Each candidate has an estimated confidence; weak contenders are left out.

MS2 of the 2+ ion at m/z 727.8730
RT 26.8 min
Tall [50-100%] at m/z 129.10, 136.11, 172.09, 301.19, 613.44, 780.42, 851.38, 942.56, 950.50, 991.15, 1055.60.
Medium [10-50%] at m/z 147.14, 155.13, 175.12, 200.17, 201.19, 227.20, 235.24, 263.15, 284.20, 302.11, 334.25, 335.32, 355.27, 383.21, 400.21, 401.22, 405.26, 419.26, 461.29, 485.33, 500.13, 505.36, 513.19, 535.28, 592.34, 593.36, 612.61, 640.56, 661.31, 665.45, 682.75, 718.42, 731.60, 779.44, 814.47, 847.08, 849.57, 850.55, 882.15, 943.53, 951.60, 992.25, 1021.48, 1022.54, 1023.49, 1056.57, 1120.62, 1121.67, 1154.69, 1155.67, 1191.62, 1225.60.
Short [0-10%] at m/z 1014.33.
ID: GNEVLYNGFTGRK [confident, 99%]
Mods: none; Molecular formula: C64H99N19O20; Precursor error: +0.0 ppm; Matched intensity: 32%; Order not shown by the fragments: G1-N2, G8-F9, T10-R12
Annotation: 129.10 y1-H2O+; 136.11 imm. Y; 147.14 y1+; 172.09 b2+; 284.20 b3-NH3+; 301.19 b3+; 383.21 b4-NH3+; 400.21 b4+; 461.29 y4+; 485.33 a5+; 513.19 b5+; 665.45 y6+; 779.44 y7+; 942.56 y8+; 943.53 y8+ M+1; 1055.60 y9+; 1056.57 y9+ M+1; 1154.69 y10+; 1155.67 y10+ M+1

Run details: The sample originates from Homo sapiens. Conditions of this sample: strain: HEK; material: cell lysate; extract: GFP-Trap immunoprecipitation, on-bead trypsin/LysC digest; time: 2 days after transfection. Digestion enzyme: trypsin. Spectra were recorded on Orbitrap Fusion using HCD fragmentation. Low-resolution MS/MS; allow 0.5 m/z on fragment masses.